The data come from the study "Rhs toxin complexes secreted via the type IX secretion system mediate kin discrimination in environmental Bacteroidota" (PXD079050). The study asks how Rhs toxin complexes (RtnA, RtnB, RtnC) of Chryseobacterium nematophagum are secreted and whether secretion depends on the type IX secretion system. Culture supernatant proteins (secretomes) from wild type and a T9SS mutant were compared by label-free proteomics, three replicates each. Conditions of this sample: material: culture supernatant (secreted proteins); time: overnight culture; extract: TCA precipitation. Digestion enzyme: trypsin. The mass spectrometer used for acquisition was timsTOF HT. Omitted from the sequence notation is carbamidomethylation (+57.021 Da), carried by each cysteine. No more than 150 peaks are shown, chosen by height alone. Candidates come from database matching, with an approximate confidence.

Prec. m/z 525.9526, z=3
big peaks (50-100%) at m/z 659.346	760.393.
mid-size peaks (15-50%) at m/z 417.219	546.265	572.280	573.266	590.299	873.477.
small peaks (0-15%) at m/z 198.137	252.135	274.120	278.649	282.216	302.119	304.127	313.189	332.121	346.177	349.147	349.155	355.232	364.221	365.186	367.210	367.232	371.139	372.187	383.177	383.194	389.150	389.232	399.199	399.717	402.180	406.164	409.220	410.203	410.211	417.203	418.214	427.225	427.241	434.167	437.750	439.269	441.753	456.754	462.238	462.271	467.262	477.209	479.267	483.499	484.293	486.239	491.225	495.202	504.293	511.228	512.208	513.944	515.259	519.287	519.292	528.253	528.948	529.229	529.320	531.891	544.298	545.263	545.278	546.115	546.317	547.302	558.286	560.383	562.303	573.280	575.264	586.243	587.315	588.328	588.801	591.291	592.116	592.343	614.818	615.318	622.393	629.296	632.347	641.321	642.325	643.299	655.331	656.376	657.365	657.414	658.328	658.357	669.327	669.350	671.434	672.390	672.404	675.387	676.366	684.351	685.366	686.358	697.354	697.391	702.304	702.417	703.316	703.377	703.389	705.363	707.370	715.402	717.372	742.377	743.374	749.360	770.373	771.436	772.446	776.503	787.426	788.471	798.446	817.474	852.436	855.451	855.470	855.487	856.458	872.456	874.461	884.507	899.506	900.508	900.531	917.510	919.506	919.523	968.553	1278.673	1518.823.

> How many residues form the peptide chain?
Number of residues: 13.

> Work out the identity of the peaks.
417.219 y3 +QNR, 546.265 y4 +E, 659.346 y5 +L, 760.393 y6 +T, 873.477 y7 +L, 632.347 y10++ +NYL, 313.189 b3 +QLA, 427.225 b4 +N, 590.299 b5 +Y, 703.377 b6 +L, 917.510 b8 +LT, 528.253 y4-H2O, 529.229 y4-NH3, 742.377 y6-H2O, 372.187 y6-NH3++, 855.470 y7-H2O, 968.553 y8-H2O, 715.402 y12-H2O++, 409.220 b4-H2O, 410.203 b4-NH3, 572.280 b5-H2O, 573.266 b5-NH3, 685.366 b6-H2O, 686.358 b6-NH3, 798.446 b7-H2O, 899.506 b8-H2O, 349.147 ANY internal, 573.280 b5-H2O iso1, 743.374 y6-H2O iso1

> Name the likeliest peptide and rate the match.
QLANYLLTLEQNR
Confidence: 99%
Other candidates: -

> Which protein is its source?
M13 family peptidase (D1632_14280, A0A3M7LC85), residues 248 to 260 (not unique: other genes encoding it, 1).

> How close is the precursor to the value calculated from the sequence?
Theory gives m/z 525.9545; the error is then -3.6 ppm.

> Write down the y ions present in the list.
y3, y4, y5, y6, y7 and y10.

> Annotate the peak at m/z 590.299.
The ion at m/z 590.299 is b5, corresponding to the first 5 residues (QLANY), charge 1+.